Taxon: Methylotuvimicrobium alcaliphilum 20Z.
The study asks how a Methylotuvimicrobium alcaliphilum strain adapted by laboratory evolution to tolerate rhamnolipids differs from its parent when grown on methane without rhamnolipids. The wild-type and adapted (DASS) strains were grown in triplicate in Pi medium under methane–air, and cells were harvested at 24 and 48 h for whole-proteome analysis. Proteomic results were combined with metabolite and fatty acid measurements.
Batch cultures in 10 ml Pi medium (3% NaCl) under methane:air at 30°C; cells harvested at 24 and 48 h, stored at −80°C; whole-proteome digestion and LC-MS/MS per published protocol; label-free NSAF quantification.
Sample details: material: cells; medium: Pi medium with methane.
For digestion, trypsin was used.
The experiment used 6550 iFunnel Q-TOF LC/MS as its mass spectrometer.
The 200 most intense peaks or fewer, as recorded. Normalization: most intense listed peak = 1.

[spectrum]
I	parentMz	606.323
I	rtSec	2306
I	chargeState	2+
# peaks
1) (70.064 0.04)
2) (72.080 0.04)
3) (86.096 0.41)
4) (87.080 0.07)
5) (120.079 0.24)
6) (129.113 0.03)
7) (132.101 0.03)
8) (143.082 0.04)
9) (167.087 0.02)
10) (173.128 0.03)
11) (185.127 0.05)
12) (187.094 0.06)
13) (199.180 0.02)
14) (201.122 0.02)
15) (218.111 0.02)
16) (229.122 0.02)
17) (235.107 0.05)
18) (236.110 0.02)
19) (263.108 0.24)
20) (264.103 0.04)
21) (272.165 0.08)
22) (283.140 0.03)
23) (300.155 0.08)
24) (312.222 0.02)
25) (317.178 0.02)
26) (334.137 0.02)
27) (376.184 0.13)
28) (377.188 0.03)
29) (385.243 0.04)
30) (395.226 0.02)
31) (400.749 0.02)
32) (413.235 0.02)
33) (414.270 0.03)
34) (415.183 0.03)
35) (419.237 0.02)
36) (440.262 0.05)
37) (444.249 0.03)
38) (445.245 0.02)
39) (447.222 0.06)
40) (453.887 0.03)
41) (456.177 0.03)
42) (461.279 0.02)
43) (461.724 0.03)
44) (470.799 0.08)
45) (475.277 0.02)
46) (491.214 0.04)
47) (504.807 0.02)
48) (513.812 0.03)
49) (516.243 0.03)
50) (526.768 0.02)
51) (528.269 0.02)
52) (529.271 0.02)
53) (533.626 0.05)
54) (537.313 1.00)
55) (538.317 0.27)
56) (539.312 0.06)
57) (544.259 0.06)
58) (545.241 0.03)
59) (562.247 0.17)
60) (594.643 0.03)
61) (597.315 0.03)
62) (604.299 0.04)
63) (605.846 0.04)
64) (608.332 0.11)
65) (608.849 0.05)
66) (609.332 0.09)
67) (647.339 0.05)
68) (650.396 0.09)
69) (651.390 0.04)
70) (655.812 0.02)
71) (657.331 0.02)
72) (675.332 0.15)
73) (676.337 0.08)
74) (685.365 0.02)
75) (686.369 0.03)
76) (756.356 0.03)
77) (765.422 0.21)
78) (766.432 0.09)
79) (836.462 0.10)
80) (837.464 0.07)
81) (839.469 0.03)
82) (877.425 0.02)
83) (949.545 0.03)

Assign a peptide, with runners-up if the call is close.
- FDLADIPPAPR, 0.99

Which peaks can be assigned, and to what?
70.064: imm. P | 86.096: imm. L/I | 120.079: imm. F | 129.113: imm. R | 185.127: int LA | 235.107: a2 | 300.155: int DLA | 376.184: b3 | 377.188: b3 13C | 413.235: int LADI | 415.183: int DLAD | 440.262: y4 | 447.222: b4 | 475.277: y9^2+ | 537.313: y5 | 538.317: y5 13C | 562.247: b5 | 597.315: parent-H2O^2+ | 647.339: a6 | 650.396: y6 | 675.332: b6 | 676.337: b6 13C | 765.422: y7 | 766.432: y7 13C | 836.462: y8 | 837.464: y8 13C | 949.545: y9

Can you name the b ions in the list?
b3, b4, b5 and b6.

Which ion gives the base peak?
At m/z 537.313 the ion is y5, which denotes the last 5 residues (PPAPR), charge 1+.

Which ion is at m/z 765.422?
For m/z 765.422, the assignment is y7: the last 7 residues (DIPPAPR), charge 1+.